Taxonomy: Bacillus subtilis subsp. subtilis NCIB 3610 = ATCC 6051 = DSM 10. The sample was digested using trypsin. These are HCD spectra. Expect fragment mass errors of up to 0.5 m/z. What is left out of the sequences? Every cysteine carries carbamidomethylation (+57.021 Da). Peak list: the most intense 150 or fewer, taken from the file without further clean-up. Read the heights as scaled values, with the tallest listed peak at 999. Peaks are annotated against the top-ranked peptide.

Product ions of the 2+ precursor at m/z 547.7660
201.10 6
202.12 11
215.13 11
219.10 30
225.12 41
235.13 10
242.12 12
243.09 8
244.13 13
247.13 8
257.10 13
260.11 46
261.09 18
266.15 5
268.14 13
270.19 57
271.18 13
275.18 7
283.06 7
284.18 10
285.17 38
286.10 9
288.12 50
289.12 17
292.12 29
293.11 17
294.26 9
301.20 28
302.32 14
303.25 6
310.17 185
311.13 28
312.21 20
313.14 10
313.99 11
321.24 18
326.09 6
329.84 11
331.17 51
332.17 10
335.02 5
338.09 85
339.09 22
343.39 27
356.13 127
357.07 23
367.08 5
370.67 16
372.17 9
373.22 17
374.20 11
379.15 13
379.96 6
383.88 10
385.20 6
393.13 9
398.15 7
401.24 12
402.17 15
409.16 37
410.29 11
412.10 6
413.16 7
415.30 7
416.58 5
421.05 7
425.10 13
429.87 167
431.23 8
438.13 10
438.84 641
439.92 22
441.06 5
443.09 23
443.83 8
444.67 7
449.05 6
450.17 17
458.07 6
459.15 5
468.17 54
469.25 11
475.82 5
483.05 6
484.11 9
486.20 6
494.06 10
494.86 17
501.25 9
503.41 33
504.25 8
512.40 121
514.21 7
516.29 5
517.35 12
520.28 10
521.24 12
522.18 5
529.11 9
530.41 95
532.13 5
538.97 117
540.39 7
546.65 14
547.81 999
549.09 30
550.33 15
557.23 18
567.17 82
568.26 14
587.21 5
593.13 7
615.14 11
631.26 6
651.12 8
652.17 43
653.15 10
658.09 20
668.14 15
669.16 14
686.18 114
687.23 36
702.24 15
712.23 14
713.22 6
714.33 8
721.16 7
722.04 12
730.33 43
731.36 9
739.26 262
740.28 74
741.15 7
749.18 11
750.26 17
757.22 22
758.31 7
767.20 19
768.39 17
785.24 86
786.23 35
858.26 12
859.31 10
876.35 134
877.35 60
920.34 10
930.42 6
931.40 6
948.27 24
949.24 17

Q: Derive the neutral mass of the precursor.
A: Result 1093.517 Da; calc: (m/z − 1.00728) × 2.

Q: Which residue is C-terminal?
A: Lysine (K).

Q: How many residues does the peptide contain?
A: The peptide is 9 residues long.

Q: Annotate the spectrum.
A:
ion	m/z
y2 +YK	310.17
y3 +V	409.16
y5 +NE	652.17
y6 +S	739.26
y7 +H	876.35
y7++	438.84
y8++ +F	512.40
b2 +AF	219.10
b3 +H	356.13
b4 +S	443.09
b5 +N	557.23
b6 +E	686.18
b7 +V	785.24
b8 +Y	948.27
y2-H2O	292.12
b3-H2O	338.09
b4-H2O	425.10
b6-H2O	668.14
b7-H2O	767.20
precursor-H2O++	538.97
b3 M+1	357.07
y3 M+1	410.29
y5 M+1	653.15
b6 M+1	687.23
y6 M+1	740.28
b7 M+1	786.23
y7 M+1	877.35
b8 M+1	949.24

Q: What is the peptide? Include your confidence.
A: AFHSNEVYK
How sure: 0.99

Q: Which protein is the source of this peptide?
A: Toxin YwqJ (ywqJ, P96722), residues 208 to 216.

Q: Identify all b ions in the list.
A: b2, b3, b4, b5, b6, b7 and b8.